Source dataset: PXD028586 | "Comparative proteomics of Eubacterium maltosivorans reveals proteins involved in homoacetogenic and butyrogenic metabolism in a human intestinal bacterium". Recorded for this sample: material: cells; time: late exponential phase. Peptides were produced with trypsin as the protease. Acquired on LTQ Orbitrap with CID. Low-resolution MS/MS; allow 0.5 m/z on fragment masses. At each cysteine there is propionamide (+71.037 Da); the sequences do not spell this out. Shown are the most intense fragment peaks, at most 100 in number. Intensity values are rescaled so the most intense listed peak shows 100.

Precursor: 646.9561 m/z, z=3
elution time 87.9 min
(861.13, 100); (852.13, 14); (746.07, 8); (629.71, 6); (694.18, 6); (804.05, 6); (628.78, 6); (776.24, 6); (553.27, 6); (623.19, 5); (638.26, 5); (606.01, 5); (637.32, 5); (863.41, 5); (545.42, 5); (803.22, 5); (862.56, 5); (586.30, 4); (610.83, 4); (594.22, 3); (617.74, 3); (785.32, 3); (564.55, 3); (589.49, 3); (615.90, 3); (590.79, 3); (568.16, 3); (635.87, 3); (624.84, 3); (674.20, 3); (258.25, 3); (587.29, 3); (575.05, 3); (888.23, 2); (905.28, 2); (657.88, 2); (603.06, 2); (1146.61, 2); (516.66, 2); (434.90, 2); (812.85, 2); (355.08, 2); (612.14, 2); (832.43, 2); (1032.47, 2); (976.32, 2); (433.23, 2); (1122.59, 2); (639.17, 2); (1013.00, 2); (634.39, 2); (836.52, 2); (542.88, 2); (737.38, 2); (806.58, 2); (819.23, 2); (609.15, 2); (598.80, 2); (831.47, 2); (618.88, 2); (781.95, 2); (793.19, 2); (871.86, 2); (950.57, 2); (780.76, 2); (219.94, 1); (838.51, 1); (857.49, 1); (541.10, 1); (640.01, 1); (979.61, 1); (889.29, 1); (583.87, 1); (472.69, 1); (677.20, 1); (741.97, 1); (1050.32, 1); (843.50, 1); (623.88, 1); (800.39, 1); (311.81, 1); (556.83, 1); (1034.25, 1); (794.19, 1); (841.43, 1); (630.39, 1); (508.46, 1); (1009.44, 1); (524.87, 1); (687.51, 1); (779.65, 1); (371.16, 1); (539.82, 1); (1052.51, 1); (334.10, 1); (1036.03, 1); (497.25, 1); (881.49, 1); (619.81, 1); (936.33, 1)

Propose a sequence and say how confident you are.
SMDDSEFNRYTFEVAK
How sure: 99%

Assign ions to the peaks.
564.55	y9 2+
746.07	y12 2+
852.13	y14-H2O 2+
861.13	y14 2+

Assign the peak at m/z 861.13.
The ion y14 2+ gives the peak at m/z 861.13; it corresponds to the last 14 residues (DDSEFNRYTFEVAK), charge 2+.